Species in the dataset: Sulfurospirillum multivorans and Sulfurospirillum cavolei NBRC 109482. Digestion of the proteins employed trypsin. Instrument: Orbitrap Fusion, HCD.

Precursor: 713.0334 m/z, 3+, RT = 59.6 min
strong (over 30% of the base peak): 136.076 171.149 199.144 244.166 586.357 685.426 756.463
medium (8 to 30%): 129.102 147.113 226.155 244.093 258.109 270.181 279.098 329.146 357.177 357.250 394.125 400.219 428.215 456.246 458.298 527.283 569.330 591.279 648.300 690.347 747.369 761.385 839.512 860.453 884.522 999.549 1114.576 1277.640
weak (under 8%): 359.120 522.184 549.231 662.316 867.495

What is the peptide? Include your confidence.
VVAADAYGIYDDQAVQTLPK
Confidence: 99%
Alternative assignments: none found

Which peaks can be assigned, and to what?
[(147.113, "y1 +K"), (244.166, "y2 +P"), (357.250, "y3 +L"), (458.298, "y4 +T"), (586.357, "y5 +Q"), (685.426, "y6 +V"), (756.463, "y7 +A"), (884.522, "y8 +Q"), (999.549, "y9 +D"), (1114.576, "y10 +D"), (1277.640, "y11 +Y"), (199.144, "b2 +VV"), (270.181, "b3 +A"), (456.246, "b5 +AD"), (527.283, "b6 +A"), (690.347, "b7 +Y"), (747.369, "b8 +G"), (860.453, "b9 +I"), (129.102, "y1-H2O"), (226.155, "y2-H2O"), (569.330, "y5-NH3"), (867.495, "y8-NH3"), (171.149, "a2"), (244.093, "internal DQ"), (258.109, "internal AAD"), (279.098, "internal YD"), (329.146, "internal AADA"), (357.177, "internal VAAD"), (359.120, "internal DDQ"), (394.125, "internal YDD"), (400.219, "internal AVQT"), (522.184, "internal YDDQ"), (136.076, "imm. Y")]

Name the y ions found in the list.
y1, y2, y3, y4, y5, y6, y7, y8, y9, y10 and y11.

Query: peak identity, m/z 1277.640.
At m/z 1277.640: y11, corresponding to the last 11 residues (YDDQAVQTLPK), charge 1+.